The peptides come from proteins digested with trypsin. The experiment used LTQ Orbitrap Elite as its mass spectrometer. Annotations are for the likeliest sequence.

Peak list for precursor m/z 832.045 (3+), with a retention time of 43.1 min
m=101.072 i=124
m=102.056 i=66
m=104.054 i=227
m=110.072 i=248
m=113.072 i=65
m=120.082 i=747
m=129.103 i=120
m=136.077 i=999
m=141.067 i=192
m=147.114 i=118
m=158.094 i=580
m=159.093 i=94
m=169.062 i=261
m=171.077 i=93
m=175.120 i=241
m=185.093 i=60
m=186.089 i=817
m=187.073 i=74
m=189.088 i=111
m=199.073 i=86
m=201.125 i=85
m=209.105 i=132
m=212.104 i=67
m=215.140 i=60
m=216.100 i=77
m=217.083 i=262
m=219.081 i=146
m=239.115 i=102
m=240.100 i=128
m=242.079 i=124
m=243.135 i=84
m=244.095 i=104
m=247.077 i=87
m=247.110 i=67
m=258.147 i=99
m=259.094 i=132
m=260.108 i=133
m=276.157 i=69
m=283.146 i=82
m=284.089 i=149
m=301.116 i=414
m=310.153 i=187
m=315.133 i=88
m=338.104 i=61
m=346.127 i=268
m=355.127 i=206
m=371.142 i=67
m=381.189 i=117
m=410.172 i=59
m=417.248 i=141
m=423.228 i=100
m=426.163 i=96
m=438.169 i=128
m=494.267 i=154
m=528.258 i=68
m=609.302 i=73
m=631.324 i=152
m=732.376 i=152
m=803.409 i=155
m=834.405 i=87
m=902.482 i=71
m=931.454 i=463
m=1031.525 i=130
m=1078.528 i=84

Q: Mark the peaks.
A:
147.114: y1+
276.157: y2+
423.228: y3+
494.267: y4+
631.324: y5+
732.376: y6+
803.409: y7+
902.482: y8+
1031.525: y9+
186.089: b2+
301.116: b3+
129.103: y1-H2O+
258.147: y2-H2O+
169.062: b2-NH3+
284.089: b3-NH3+
158.094: a2+
187.073: AD internal
189.088: SE-CO internal
199.073: SE-H2O internal
209.105: HA internal
215.140: IE-CO internal
216.100: QD-CO internal
217.083: SE internal
219.081: MS internal
239.115: TH internal
243.135: IE internal
244.095: QD internal
247.077: DM internal
259.094: EE internal
260.108: MQ internal
310.153: ATH internal
315.133: QDA internal
346.127: SEE internal
381.189: ATHA internal
101.072: Q immonium
102.056: E immonium
104.054: M immonium
110.072: H immonium
120.082: F immonium

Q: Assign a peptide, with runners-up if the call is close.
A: NADMSEEMQQDAIEVATHAFEK (prob. 0.99)